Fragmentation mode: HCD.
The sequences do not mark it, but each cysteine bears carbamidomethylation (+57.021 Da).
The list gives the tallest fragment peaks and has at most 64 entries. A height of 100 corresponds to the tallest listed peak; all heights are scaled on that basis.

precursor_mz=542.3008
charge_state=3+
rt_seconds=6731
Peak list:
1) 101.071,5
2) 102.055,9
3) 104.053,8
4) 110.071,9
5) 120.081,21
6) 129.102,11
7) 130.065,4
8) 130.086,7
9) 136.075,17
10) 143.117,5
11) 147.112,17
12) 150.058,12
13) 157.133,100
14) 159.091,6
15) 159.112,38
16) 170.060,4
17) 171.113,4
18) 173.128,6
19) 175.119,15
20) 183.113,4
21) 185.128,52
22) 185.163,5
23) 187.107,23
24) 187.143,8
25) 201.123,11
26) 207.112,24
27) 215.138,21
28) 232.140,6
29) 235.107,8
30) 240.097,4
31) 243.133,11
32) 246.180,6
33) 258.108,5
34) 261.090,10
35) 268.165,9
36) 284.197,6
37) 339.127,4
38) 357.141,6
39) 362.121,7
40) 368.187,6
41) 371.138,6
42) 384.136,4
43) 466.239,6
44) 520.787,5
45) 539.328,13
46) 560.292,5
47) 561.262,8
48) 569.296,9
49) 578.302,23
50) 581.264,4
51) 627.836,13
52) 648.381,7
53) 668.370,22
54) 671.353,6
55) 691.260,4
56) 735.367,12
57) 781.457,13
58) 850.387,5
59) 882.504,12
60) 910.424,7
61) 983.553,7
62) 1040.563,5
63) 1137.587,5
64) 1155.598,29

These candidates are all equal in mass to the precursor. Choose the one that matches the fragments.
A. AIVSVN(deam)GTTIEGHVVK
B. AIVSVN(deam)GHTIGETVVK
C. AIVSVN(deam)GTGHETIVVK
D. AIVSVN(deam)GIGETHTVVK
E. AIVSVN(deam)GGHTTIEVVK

The answer is A. Matched ions (b and y): 16 for A, 12 for B, 13 for C, 12 for D and 12 for E.

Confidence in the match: firm
Labelled peaks: {"157.13": "a2", "185.13": "b2", "159.11": "VS-28 internal", "1155.60": "y11", "578.30": "y11^2+", "187.11": "VS internal", "668.37": "y6", "215.14": "TI internal", "147.11": "y1", "627.84": "y12^2+", "539.33": "y5", "781.46": "y7", "882.50": "y8", "129.10": "y1-18", "243.13": "IE internal", "569.30": "y11-18^2+", "110.07": "imm H", "102.06": "imm E", "187.14": "TI-28 internal", "130.09": "y1-17", "983.55": "y9", "284.20": "b3", "671.35": "y13^2+", "246.18": "y2", "173.13": "y3^2+", "1040.56": "y10", "1137.59": "y11-18", "520.79": "y10^2+"}